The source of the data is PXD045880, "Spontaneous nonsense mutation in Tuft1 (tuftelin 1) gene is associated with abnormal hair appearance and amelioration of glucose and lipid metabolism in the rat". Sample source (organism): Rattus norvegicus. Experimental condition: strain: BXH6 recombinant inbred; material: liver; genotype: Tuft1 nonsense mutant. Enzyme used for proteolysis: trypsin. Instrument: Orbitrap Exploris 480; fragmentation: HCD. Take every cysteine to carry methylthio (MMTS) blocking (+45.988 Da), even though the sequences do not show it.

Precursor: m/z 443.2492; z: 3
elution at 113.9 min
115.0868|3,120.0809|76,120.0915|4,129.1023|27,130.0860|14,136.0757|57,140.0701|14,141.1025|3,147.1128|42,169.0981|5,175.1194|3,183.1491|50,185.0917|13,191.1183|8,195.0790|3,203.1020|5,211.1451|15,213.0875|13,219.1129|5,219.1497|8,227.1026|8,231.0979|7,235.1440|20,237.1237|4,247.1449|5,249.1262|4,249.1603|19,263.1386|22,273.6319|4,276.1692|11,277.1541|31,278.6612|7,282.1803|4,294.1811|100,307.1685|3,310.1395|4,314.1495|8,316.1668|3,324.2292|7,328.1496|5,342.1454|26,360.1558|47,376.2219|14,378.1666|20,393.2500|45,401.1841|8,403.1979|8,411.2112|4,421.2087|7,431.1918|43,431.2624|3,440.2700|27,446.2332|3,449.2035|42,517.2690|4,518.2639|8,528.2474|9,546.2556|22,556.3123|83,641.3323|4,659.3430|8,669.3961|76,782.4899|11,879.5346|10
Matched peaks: {"y1": 147.1128, "y2": 294.1811, "y3": 393.2500, "y4": 556.3123, "y4++": 278.6612, "y5": 669.3961, "y7": 879.5346, "y7++": 440.2700, "b2": 231.0979, "b3": 378.1666, "b4": 449.2035, "b5": 546.2556, "b6": 659.3430, "y1-H2O": 129.1023, "y1-NH3": 130.0860, "y2-H2O": 276.1692, "y2-NH3": 277.1541, "y3-NH3": 376.2219, "b2-H2O": 213.0875, "b3-H2O": 360.1558, "b4-H2O": 431.1918, "b5-H2O": 528.2474, "b6-H2O": 641.3323, "a2": 203.1020, "a4": 421.2087, "a5": 518.2639, "int(AP-CO)": 141.1025, "int(AP)": 169.0981, "int(PI-CO)": 183.1491, "int(FA-CO)": 191.1183, "int(PI)": 211.1451, "int(FA)": 219.1129, "int(VF-CO)": 219.1497, "int(YV-CO)": 235.1440, "int(VF)": 247.1449, "int(YV)": 263.1386, "int(API)": 282.1803, "int(FAP)": 316.1668, "int(PIL)": 324.2292, "Imm-F": 120.0809, "Imm-Y": 136.0757}
Proposed sequence: ETFAPILYVFK
Posterior probability: 99%
Precursor error: +2.6 ppm
Bonds covered: 9 of 10
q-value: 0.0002
Taxon: Rattus norvegicus